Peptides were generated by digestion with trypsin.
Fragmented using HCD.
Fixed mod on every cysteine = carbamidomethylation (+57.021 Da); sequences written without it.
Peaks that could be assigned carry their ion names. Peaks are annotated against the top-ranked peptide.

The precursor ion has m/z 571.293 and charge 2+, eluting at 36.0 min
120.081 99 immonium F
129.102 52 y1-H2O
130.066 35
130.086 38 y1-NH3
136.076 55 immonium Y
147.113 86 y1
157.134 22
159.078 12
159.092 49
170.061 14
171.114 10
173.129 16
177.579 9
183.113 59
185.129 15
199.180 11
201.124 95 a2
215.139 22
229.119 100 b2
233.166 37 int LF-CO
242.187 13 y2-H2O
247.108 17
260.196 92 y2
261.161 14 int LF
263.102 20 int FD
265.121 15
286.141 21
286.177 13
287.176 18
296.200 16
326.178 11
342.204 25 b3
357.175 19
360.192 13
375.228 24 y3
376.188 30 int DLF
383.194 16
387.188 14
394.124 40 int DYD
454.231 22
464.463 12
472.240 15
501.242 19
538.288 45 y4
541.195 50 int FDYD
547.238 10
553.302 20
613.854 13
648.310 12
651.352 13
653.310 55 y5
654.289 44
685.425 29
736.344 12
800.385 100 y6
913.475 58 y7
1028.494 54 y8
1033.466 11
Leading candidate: LDLFDYDIK, 0.99
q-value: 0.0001; Order taken from the database: none